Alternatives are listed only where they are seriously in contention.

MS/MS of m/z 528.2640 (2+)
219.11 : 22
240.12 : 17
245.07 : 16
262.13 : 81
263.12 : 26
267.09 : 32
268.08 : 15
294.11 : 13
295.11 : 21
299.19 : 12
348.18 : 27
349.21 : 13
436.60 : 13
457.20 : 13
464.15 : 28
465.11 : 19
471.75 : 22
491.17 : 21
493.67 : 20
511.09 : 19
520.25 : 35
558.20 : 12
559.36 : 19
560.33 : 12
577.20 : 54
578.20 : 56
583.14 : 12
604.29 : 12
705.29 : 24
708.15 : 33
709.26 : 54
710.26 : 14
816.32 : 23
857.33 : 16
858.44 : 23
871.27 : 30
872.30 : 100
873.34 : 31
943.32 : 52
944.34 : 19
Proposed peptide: IAYMLSDSR [99%]
Modified residues: none
Formula: C45H74N12O15S
Theoretical neutral mass: 1054.5117 Da
Matched intensity: 27%
Backbone bonds with an ion: 6 of 8
Protein's organism: Bacillus subtilis
Neutral mass: 1054.513 Da
Interpreted peaks: 245.07: y2-NH3; 262.13: y2; 348.18: b3; 464.15: y4; 471.75: y8++; 577.20: y5; 708.15: y6; 871.27: y7

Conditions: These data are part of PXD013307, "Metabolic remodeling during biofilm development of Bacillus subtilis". Biological source: Bacillus subtilis subsp. subtilis NCIB 3610 = ATCC 6051 = DSM 10. Experimental condition: strain: NCIB 3610; material: pellicle biofilm cells; time: 32 h. The digestion used trypsin. Method used for fragmentation: HCD. Low-resolution MS/MS; allow 0.5 m/z on fragment masses.